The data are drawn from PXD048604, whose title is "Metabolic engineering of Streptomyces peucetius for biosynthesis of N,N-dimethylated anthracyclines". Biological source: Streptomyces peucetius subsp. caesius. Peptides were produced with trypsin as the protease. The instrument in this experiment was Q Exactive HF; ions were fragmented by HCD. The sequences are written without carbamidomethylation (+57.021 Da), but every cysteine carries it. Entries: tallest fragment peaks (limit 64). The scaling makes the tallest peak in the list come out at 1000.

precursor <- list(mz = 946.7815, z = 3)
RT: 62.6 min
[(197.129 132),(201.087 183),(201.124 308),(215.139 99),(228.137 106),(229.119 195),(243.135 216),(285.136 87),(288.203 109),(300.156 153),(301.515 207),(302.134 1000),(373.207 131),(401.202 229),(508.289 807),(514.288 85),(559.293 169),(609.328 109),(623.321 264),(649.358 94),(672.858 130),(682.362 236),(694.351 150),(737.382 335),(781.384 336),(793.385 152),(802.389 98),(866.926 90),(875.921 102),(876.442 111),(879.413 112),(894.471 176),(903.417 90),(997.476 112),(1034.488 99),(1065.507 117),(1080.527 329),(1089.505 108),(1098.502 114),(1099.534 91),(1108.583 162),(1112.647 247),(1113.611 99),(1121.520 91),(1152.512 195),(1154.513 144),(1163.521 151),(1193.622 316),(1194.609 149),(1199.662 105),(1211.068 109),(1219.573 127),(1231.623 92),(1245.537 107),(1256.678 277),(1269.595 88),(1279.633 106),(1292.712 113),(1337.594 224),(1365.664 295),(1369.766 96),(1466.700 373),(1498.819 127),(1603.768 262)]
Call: TAEVLESDGWFHTGDIGELSADGYLR 99%
Mods: none
Precursor mass error: +2.9 ppm
Backbone bonds with an ion: 17 of 25
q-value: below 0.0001
Organism: Streptomyces peucetius
Precursor neutral mass: 2837.323 Da
Annotation: 288.20 (y2), 508.29 (y4), 623.32 (y5), 694.35 (y6), 781.38 (y7), 894.47 (y8), 1080.53 (y10), 1193.62 (y11), 1365.66 (y13), 1466.70 (y14), 1603.77 (y15), 802.39 (y15^2), 875.92 (y16^2), 997.48 (y18^2), 1098.50 (y20^2), 1219.57 (y22^2), 302.13 (b3), 401.20 (b4), 514.29 (b5), 793.39 (y15-H2O^2), 866.93 (y16-H2O^2), 1089.51 (y20-H2O^2), 1154.51 (y21-NH3^2), 1211.07 (y22-NH3^2), 373.21 (a4), 201.09 (AE internal), 201.12 (LS internal), 215.14 (LE-CO internal), 229.12 (EV internal), 243.14 (LE internal), 285.14 (FH internal), 300.16 (AEV internal)